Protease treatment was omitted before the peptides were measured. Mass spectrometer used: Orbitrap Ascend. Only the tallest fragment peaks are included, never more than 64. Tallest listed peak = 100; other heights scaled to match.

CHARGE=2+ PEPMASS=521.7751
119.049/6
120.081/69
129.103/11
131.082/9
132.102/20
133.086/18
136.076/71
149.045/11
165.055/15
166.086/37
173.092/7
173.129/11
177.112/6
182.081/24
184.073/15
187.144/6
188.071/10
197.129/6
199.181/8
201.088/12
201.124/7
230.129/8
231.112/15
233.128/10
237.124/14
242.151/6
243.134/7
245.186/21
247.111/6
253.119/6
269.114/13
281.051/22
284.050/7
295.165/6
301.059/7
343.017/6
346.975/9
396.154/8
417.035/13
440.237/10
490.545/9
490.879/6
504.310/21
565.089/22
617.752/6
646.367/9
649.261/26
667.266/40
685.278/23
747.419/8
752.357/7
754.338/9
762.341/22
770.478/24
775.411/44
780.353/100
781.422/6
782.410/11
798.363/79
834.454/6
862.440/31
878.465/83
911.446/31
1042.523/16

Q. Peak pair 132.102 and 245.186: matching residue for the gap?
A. The residue mass of leucine or isoleucine (L/I) is 113.084, which matches the gap of 113.084.

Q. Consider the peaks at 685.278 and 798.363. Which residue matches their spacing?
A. Observed difference: 113.085. Matching residue: leucine or isoleucine (L/I). Residue mass: 113.084.

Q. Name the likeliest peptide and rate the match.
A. EEHTSTLLL [very strong]

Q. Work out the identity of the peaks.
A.
132.102: y1
245.186: y2
396.154: b3
667.266: b6-H2O
685.278: b6
780.353: b7-H2O
798.363: b7
911.446: b8

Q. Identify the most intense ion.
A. m/z 780.353 = b7-H2O; the first 7 residues (EEHTSTL), charge 1+ after loss of water.

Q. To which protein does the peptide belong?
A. SAM and SH3 domain-containing protein 3 (SASH3, O75995), residues 267 to 275.